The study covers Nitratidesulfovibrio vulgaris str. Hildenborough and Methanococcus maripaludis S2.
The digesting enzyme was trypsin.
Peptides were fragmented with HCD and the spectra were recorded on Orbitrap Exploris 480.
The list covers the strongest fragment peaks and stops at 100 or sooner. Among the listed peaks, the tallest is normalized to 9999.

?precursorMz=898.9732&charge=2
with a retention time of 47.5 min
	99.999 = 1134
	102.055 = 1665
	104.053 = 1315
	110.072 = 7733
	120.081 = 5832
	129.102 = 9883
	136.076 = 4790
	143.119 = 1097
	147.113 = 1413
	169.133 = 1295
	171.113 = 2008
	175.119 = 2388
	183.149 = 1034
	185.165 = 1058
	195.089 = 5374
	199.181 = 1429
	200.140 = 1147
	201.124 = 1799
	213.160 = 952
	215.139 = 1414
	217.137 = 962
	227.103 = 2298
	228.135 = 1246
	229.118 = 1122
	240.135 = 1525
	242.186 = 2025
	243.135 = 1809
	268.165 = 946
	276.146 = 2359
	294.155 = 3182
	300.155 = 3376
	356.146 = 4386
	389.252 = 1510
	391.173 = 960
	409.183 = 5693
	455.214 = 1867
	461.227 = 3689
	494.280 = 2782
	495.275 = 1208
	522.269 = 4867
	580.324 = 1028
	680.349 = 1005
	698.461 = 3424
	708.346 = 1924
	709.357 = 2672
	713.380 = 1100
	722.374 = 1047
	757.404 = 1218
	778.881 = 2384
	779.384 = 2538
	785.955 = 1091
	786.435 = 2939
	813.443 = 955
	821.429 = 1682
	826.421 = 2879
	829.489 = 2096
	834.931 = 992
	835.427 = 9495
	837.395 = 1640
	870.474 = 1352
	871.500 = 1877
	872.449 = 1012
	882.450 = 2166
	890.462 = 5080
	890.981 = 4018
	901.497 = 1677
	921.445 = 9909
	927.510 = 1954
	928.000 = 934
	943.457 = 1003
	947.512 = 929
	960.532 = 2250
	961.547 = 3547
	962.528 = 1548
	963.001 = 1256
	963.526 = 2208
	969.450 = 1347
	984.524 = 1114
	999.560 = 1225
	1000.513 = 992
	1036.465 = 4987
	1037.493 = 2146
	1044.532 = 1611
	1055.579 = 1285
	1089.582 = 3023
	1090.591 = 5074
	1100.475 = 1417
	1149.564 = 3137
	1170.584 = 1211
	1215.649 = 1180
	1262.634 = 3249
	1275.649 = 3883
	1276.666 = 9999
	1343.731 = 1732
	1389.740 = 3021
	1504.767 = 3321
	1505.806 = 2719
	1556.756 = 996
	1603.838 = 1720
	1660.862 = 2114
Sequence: HGVDIWEMMPVLTLR
Confidence in the match: good
Modified residues: none
Calculated mass: 1795.9113 Da
Error: +11.4 ppm
Share of listed intensity explained: 25%
Backbone bonds with an ion: 10 of 14
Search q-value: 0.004
Organism: Methanococcus maripaludis
Measured neutral mass: 1795.932 Da
Residues the ladder does not order: H1-G2, P10-L12, T13-L14
Assignments: y1 175.119; y3 389.252; y6 698.461; y7 829.489; y8 960.532; y9 1089.582; y10 1275.649; b2 195.089; b3 294.155; b4 409.183; b5 522.269; b6 708.346; b7 837.395; y14-H2O++ 821.429; b3-H2O 276.146; b4-H2O 391.173; a6 680.349; prec-NH3++ 890.462; immonium E 102.055; immonium M 104.053; immonium H 110.072